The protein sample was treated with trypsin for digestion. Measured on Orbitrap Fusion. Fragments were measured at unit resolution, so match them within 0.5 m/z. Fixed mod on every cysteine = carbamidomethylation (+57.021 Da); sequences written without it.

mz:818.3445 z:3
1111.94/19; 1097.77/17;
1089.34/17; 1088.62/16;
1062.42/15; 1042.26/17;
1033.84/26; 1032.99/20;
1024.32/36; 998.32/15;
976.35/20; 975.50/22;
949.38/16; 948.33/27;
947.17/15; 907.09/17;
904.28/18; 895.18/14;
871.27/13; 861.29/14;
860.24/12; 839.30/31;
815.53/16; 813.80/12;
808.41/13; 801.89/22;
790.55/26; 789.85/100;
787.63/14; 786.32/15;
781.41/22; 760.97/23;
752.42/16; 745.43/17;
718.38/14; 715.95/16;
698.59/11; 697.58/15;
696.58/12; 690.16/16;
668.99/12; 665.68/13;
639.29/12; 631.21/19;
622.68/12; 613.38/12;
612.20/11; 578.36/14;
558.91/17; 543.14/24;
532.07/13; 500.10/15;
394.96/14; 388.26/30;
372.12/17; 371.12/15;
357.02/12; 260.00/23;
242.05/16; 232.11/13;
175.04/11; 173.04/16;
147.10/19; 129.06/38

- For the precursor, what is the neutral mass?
  By the relation M = (m/z − 1.00728) × 3, M is 2452.012 Da.

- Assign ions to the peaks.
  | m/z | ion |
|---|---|
| 129.06 | y1-H2O |
| 147.10 | y1 |
| 173.04 | b2 |
| 232.11 | a3 |
| 242.05 | b3-H2O |
| 260.00 | b3 |
| 371.12 | b4-H2O or y3-NH3 |
| 388.26 | y3 |
| 543.14 | b6-NH3 |
| 613.38 | y5-H2O |
| 622.68 | b13-H2O^2+ |
| 789.85 | y14^2+ |
| 839.30 | y15^2+ |
| 975.50 | y8 |
| 1024.32 | b20-H2O^2+ or y19-H2O^2+ |
| 1032.99 | y19^2+ |
| 1033.84 | b20^2+ |
| 1062.42 | y9 |
| 1097.77 | y20^2+ |

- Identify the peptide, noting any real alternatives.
  DGSENGSEVGSNEESDNDDKIQK
Conf.: 0.99

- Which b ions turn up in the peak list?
  b2, b3 and b20.

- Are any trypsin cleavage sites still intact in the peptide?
  1, located after K20.